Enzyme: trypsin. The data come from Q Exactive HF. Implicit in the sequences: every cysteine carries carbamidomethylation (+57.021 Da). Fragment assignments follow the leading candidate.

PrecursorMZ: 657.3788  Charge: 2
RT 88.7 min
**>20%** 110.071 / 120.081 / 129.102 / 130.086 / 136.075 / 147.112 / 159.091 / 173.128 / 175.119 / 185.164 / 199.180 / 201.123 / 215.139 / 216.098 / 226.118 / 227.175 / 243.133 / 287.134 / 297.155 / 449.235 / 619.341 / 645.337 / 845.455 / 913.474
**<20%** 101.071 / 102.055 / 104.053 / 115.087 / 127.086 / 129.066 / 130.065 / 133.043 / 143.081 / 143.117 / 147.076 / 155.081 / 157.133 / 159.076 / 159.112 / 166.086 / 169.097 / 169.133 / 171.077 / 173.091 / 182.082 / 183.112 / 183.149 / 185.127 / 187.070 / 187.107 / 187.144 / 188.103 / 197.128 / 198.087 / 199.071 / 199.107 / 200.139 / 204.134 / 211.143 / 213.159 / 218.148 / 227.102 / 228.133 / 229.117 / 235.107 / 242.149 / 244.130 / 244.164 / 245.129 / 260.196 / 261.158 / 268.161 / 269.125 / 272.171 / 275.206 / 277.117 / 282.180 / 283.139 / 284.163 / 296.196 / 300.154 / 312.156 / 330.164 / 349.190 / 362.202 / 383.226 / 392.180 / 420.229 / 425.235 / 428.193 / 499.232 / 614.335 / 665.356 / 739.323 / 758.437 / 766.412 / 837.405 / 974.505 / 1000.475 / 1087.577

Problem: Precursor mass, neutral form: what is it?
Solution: Neutral mass: 1312.743 Da; formula: (m/z − 1.00728) × 2.

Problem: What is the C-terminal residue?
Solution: It is lysine (K).

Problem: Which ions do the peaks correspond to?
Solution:
147.112 y_1 +K
218.148 y_2 +A
349.190 y_3 +M
420.229 y_4 +A
645.337 y_6 +PQ
845.455 y_8 +SI
974.505 y_9 +E
1087.577 y_10 +I
227.175 b_2 +LL
129.102 y_1-H2O
130.086 y_1-NH3
200.139 y_2-H2O
201.123 y_2-NH3
199.180 a_2
297.155 internal PQA
312.156 internal IES-H2O
330.164 internal IES
428.193 internal PQAM
499.232 internal PQAMA
101.071 Q immonium
102.055 E immonium
104.053 M immonium

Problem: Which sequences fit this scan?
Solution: LLIESIPQAMAK 99%
Looks chimeric with: NTAIFFGLSGTGK/2 at m/z 656.85, with y_2 204.134, b_2 216.098, b_3 287.134, y_4 362.202, y_5 449.235, y_7 619.341, y_8 766.412, y_9 913.474